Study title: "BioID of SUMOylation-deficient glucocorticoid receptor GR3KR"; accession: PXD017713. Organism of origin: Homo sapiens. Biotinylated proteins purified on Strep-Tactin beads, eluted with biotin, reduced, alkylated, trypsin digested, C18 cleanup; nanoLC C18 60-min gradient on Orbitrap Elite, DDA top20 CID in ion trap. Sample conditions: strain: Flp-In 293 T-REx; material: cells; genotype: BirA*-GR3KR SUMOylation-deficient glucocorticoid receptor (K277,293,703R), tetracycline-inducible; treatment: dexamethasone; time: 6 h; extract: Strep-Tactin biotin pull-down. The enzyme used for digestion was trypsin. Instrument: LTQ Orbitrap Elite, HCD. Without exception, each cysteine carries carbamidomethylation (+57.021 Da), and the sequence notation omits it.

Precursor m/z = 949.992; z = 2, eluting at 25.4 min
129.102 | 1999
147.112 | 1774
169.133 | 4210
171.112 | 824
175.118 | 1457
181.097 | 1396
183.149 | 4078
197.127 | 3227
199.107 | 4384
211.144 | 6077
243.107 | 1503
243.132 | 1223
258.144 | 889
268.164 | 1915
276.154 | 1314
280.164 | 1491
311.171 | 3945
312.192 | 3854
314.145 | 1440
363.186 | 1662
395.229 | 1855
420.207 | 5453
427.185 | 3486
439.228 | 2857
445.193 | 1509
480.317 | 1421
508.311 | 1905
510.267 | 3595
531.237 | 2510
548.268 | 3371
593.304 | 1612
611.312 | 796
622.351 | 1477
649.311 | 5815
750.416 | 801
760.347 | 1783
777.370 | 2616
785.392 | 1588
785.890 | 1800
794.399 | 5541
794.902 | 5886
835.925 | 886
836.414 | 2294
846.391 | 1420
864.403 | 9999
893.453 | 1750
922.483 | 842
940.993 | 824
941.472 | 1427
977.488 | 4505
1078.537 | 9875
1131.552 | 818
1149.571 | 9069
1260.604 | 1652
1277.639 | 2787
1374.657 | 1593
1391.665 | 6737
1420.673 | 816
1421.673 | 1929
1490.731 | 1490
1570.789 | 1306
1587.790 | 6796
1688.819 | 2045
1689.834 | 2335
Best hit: LPTPVNQATLSQTQGSEK, probability 0.99
Modified residues: none | Elemental formula: C80H135N23O30 | Monoisotopic mass: 1897.9745 Da | Intensity explained: 91% | Residues whose order the peaks leave open: none
Fragment matches: {"864.403": "y8", "1078.537": "y10", "1149.571": "y11", "1587.790": "y15", "1391.665": "y13", "211.144": "b2", "794.902": "y15++ isotope", "649.311": "y6", "794.399": "y15++", "420.207": "y4", "977.488": "y9", "199.107": "int PT", "169.133": "int PV-CO", "183.149": "a2", "311.171": "int PVN", "312.192": "b3", "510.267": "int PVNQA", "548.268": "y5", "197.127": "int PV", "439.228": "int PVNQ", "1277.639": "y12", "777.370": "y7", "531.237": "y5-NH3", "1689.834": "y16 isotope", "836.414": "y16-NH3++", "1688.819": "y16", "129.102": "y1-H2O", "508.311": "b5", "395.229": "int PTPV", "785.890": "y15-NH3++", "760.347": "y7-NH3", "147.112": "y1", "893.453": "y17++", "363.186": "y3", "1260.604": "y12-NH3", "1374.657": "y13-NH3", "785.392": "y15-H2O++", "243.107": "int NQ", "1490.731": "y14", "622.351": "b6", "314.145": "int NQA", "941.472": "p-NH3++", "480.317": "a5", "846.391": "y8-H2O", "181.097": "int PT-H2O", "276.154": "y2", "1570.789": "y15-NH3", "258.144": "y2-H2O", "835.925": "y16-H2O++", "922.483": "b9", "171.112": "int PT-CO", "940.993": "p-H2O++", "1131.552": "y11-H2O", "750.416": "b7", "611.312": "int PVNQAT"}